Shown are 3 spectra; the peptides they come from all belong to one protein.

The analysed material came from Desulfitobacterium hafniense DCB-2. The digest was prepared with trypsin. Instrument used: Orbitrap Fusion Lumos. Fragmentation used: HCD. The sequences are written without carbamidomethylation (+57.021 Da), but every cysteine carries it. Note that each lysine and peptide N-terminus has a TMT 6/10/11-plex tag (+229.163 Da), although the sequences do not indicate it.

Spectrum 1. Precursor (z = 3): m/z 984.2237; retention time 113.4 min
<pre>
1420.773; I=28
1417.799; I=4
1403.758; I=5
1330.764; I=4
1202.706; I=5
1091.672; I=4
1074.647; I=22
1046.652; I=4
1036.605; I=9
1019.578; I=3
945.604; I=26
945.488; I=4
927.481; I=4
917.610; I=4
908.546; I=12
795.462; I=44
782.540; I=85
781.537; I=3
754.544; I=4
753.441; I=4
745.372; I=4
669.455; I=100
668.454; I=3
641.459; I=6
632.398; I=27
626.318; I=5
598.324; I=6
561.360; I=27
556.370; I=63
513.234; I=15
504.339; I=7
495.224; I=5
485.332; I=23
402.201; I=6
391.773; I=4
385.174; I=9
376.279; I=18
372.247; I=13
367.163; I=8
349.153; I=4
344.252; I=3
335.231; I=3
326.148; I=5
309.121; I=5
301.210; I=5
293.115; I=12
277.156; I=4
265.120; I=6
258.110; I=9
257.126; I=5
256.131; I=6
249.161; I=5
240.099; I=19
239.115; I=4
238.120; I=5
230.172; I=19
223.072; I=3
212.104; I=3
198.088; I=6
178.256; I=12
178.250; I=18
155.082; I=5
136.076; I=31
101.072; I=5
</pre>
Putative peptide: AALALLYEQQSLPGTEQIYAGQK
Reliability: near certain, 99%
Alternative assignments: -
Ion assignments:
<pre>
1420.773; I=28 = y11
1417.799; I=4 = b11
1403.758; I=5 = y11-NH3
1330.764; I=4 = b10
1202.706; I=5 = b9
1091.672; I=4 = none
1074.647; I=22 = b8
1046.652; I=4 = a8
1036.605; I=9 = y7
1019.578; I=3 = y7-NH3
945.604; I=26 = b7
945.488; I=4 = none
927.481; I=4 = none
917.610; I=4 = a7
908.546; I=12 = y6
795.462; I=44 = y5
782.540; I=85 = b6
781.537; I=3 = none
754.544; I=4 = a6
753.441; I=4 = none
745.372; I=4 = none
669.455; I=100 = b5
668.454; I=3 = none
641.459; I=6 = a5
632.398; I=27 = y4
626.318; I=5 = internal-PGTEQI
598.324; I=6 = none
561.360; I=27 = y3
556.370; I=63 = b4
513.234; I=15 = internal-PGTEQ
504.339; I=7 = y2
495.224; I=5 = none
485.332; I=23 = b3
402.201; I=6 = none
391.773; I=4 = none
385.174; I=9 = internal-PGTE
376.279; I=18 = y1
372.247; I=13 = b2
367.163; I=8 = none
349.153; I=4 = none
344.252; I=3 = a2
335.231; I=3 = none
326.148; I=5 = none
309.121; I=5 = none
301.210; I=5 = b1
293.115; I=12 = internal-YE
277.156; I=4 = internal-LY
265.120; I=6 = internal-YE-CO
258.110; I=9 = internal-EQ
257.126; I=5 = internal-QQ
256.131; I=6 = internal-PGT
249.161; I=5 = internal-LY-CO
240.099; I=19 = internal-EQ-H2O
239.115; I=4 = none
238.120; I=5 = internal-PGT-H2O
230.172; I=19 = intact tag
223.072; I=3 = none
212.104; I=3 = none
198.088; I=6 = none
178.256; I=12 = none
178.250; I=18 = none
155.082; I=5 = internal-PG
136.076; I=31 = Imm-Y
101.072; I=5 = Imm-Q
</pre>

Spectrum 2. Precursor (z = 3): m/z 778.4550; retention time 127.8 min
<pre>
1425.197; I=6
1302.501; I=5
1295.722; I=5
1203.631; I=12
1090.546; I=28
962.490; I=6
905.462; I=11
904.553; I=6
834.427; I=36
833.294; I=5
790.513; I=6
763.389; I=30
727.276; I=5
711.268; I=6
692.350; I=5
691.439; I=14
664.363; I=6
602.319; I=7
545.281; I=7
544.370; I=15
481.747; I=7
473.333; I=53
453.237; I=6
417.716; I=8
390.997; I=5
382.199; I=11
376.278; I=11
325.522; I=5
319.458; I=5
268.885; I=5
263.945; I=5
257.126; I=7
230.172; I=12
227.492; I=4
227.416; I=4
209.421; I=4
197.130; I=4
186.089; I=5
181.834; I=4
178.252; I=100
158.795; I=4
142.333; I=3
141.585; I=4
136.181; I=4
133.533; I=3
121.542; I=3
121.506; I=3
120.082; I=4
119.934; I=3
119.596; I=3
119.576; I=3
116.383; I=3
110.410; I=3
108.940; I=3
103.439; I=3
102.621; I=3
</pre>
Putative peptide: EGEFAAAGQLLLNVFAPK
Reliability: near certain, 99%
Alternative assignments: -
Ion assignments:
<pre>
1425.197; I=6 = none
1302.501; I=5 = none
1295.722; I=5 = none
1203.631; I=12 = b10
1090.546; I=28 = b9
962.490; I=6 = b8
905.462; I=11 = b7
904.553; I=6 = y6
834.427; I=36 = b6
833.294; I=5 = none
790.513; I=6 = y5
763.389; I=30 = b5
727.276; I=5 = none
711.268; I=6 = none
692.350; I=5 = b4
691.439; I=14 = y4
664.363; I=6 = none
602.319; I=7 = none
545.281; I=7 = b3
544.370; I=15 = y3
481.747; I=7 = none
473.333; I=53 = y2
453.237; I=6 = none
417.716; I=8 = none
390.997; I=5 = none
382.199; I=11 = none
376.278; I=11 = y1
325.522; I=5 = none
319.458; I=5 = none
268.885; I=5 = none
263.945; I=5 = none
257.126; I=7 = internal-AGQ
230.172; I=12 = intact tag
227.492; I=4 = none
227.416; I=4 = none
209.421; I=4 = none
197.130; I=4 = none
186.089; I=5 = internal-GQ
181.834; I=4 = none
178.252; I=100 = none
158.795; I=4 = none
142.333; I=3 = none
141.585; I=4 = none
136.181; I=4 = none
133.533; I=3 = none
121.542; I=3 = none
121.506; I=3 = none
120.082; I=4 = Imm-F
119.934; I=3 = none
119.596; I=3 = none
119.576; I=3 = none
116.383; I=3 = none
110.410; I=3 = none
108.940; I=3 = none
103.439; I=3 = none
102.621; I=3 = none
</pre>

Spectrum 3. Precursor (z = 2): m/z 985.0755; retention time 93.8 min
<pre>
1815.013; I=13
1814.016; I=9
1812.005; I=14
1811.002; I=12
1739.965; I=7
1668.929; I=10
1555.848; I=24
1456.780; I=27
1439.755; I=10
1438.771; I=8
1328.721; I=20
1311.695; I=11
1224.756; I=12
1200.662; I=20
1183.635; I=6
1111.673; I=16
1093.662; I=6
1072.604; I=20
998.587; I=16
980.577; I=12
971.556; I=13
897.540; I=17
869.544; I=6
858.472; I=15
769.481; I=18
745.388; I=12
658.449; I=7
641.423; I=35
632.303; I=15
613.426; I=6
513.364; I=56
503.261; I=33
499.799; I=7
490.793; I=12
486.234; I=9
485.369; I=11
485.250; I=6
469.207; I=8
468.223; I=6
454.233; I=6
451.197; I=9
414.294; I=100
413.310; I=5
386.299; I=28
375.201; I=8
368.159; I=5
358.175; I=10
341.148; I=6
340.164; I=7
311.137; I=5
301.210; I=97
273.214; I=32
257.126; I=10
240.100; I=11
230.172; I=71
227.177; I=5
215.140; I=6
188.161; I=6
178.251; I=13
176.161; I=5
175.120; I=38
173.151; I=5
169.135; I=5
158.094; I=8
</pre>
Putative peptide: ALVQQQTLLIEQAER
Reliability: near certain, 99%
Alternative assignments: -
Ion assignments:
<pre>
1815.013; I=13 = none
1814.016; I=9 = none
1812.005; I=14 = none
1811.002; I=12 = none
1739.965; I=7 = none
1668.929; I=10 = y14
1555.848; I=24 = y13
1456.780; I=27 = y12
1439.755; I=10 = y12-NH3
1438.771; I=8 = y12-H2O
1328.721; I=20 = y11
1311.695; I=11 = y11-NH3
1224.756; I=12 = b9
1200.662; I=20 = y10
1183.635; I=6 = y10-NH3
1111.673; I=16 = b8
1093.662; I=6 = b8-H2O
1072.604; I=20 = y9
998.587; I=16 = b7
980.577; I=12 = b7-H2O
971.556; I=13 = y8
897.540; I=17 = b6
869.544; I=6 = a6
858.472; I=15 = y7
769.481; I=18 = b5
745.388; I=12 = y6
658.449; I=7 = none
641.423; I=35 = b4
632.303; I=15 = y5
613.426; I=6 = a4
513.364; I=56 = b3
503.261; I=33 = y4
499.799; I=7 = none
490.793; I=12 = none
486.234; I=9 = y4-NH3
485.369; I=11 = a3
485.250; I=6 = y4-H2O
469.207; I=8 = none
468.223; I=6 = none
454.233; I=6 = none
451.197; I=9 = none
414.294; I=100 = b2
413.310; I=5 = none
386.299; I=28 = a2
375.201; I=8 = y3
368.159; I=5 = none
358.175; I=10 = y3-NH3
341.148; I=6 = none
340.164; I=7 = none
311.137; I=5 = none
301.210; I=97 = b1
273.214; I=32 = a1
257.126; I=10 = internal-QQ
240.100; I=11 = none
230.172; I=71 = intact tag
227.177; I=5 = internal-LL
215.140; I=6 = internal-TL
188.161; I=6 = none
178.251; I=13 = none
176.161; I=5 = none
175.120; I=38 = y1
173.151; I=5 = none
169.135; I=5 = none
158.094; I=8 = y1-NH3
</pre>

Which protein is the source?
Efflux transporter, RND family, MFP subunit (Dhaf_4678, B8FXS4).

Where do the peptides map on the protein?
ALVQQQTLLIEQAER (150-164), AALALLYEQQSLPGTEQIYAGQK (209-231), EGEFAAAGQLLLNVFAPK (265-282).

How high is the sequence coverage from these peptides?
The sequence coverage is 56 of 442 residues, equal to 13%.